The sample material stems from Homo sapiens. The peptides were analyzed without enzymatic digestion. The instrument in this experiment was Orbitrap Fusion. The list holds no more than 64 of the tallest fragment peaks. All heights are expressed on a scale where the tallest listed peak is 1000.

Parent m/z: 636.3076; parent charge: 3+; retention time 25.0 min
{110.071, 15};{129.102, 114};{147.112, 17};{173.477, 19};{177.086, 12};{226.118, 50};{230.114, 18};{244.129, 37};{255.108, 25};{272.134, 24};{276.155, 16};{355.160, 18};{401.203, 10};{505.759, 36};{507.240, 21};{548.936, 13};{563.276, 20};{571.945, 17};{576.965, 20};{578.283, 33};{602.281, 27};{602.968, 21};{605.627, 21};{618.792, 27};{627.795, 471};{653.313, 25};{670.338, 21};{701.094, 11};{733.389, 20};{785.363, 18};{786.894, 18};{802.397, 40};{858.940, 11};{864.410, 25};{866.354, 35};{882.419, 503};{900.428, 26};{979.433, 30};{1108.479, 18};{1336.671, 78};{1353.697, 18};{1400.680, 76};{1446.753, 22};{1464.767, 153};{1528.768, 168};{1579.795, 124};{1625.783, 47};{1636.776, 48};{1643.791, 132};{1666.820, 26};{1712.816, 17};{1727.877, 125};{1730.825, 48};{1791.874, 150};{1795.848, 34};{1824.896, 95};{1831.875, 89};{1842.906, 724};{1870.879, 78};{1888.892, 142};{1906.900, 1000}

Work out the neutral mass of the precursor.
The calculation (m/z − 1.00728) × 3 returns 1905.901 Da.

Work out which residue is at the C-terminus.
Glycine [G].

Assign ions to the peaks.
1906.900 (parent); 1528.768 (b12); 1464.767 (b12-CH4SO); 1791.874 (y15); 1643.791 (b13); 1727.877 (y15-CH4SO); 1579.795 (b13-CH4SO); 1831.875 (b15); 1336.671 (b11-CH4SO); 1400.680 (b11); 1730.825 (b14); 1625.783 (b13-H2O); 1666.820 (b14-CH4SO); 255.108 (b2-NH3); 272.134 (b2); 507.240 (y5); 1712.816 (b14-H2O); 110.071 (imm. H); 177.086 (y2); 401.203 (b6^2)

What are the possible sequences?
DRPFERTITM[Oxidation]HKDSTG (prob. 0.99)

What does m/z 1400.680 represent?
The peak at m/z 1400.680 is assigned to b11, which represents the first 11 residues (DRPFERTITMH), charge 1+.

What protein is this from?
Syntenin-1 (SDCBP, O00560), residues 192 to 207.